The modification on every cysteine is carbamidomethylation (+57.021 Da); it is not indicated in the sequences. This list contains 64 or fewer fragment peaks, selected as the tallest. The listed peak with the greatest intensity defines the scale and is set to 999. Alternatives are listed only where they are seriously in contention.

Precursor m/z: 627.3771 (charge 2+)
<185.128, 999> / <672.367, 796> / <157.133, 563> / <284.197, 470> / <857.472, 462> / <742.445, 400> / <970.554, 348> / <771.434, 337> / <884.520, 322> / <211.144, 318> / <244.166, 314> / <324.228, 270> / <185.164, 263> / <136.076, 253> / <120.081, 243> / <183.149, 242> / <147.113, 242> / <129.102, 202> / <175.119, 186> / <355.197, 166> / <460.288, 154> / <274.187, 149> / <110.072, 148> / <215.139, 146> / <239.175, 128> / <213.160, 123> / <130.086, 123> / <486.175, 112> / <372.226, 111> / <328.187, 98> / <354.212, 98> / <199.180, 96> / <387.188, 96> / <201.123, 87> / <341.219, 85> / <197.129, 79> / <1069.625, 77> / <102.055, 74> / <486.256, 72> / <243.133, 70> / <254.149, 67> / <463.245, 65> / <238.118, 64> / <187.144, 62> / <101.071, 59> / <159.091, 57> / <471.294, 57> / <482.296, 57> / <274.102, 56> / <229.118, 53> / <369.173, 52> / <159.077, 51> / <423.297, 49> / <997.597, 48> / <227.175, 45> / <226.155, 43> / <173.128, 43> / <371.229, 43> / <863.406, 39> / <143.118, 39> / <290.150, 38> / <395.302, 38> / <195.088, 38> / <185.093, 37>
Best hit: ALVLN[Deamidated]GTLVQPK [confident]
PTMs: deamidation on N5
Molecular formula: C57H100N14O17
Share of listed intensity explained: 56%
Backbone bonds with an ion: 8 of 11
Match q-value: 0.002
Residues the ladder does not order: A1-L2, G6-L8
Identified fragments: 101.071 Imm-Q | 129.102 y1-H2O | 130.086 y1-NH3 | 147.113 y1 | 157.133 a2 | 159.077 GT internal | 185.128 b2 | 185.164 LV-CO internal | 187.144 TL-CO internal | 197.129 TL-H2O internal | 201.123 LN[Deamidated]-CO internal | 213.160 LV internal | 215.139 TL internal | 226.155 y2-H2O | 229.118 LN[Deamidated] internal | 244.166 y2 | 274.102 N[Deamidated]GT internal | 284.197 b3 | 328.187 VLN[Deamidated] internal | 341.219 LVQ internal | 354.212 y3-H2O | 355.197 y3-NH3 | 371.229 GTLV internal | 372.226 y3 | 387.188 LN[Deamidated]GT internal | 471.294 y4 | 742.445 y7 | 857.472 y8 | 970.554 y9 | 1069.625 y10

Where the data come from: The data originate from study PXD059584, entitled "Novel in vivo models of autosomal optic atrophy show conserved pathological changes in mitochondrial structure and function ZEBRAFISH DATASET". The origin of the sample is Danio rerio. Conditions of this sample: material: larval heads. Proteins were proteolysed with trypsin. The experiment used Q Exactive as its mass spectrometer. Fragments with a clear isotope pattern were recalculated as singly charged ions.